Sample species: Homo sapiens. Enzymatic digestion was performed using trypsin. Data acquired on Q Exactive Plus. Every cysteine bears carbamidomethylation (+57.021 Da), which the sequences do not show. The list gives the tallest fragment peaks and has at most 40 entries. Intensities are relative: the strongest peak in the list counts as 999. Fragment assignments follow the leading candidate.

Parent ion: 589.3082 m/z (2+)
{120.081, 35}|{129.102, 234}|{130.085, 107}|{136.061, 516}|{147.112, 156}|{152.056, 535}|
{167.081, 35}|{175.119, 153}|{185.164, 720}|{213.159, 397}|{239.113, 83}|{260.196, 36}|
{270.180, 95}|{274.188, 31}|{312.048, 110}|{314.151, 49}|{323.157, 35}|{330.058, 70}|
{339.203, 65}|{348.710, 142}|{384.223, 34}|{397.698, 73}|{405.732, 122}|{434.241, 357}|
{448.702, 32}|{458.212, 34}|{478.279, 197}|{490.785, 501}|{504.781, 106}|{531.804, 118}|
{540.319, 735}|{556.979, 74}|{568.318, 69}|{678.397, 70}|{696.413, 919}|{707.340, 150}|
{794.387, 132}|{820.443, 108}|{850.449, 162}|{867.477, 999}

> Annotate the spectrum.
- 147.112: y1
- 260.196: y2
- 794.387: y7
- 397.698: y7(2+)
- 213.159: b2
- 270.180: b3
- 384.223: b4
- 129.102: y1-18
- 130.085: y1-17
- 696.413: y7-98
- 348.710: y7-98(2+)
- 405.732: y8-98(2+)
- 867.477: y9-98
- 434.241: y9-98(2+)
- 490.785: y10-98(2+)
- 820.443: b9-98
- 185.164: a2
- 540.319: parent-98(2+)

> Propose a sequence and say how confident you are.
VLGNPGRGS(ph)IK, 99%

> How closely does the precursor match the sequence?
The m/z calculates to 589.3081, so the error is +0.2 ppm.

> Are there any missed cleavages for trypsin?
1 altogether: after R7.

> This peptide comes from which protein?
Ubiquitin carboxyl-terminal hydrolase 37 (USP37, Q86T82), residues 162 to 172.

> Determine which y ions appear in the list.
y1, y2 and y7.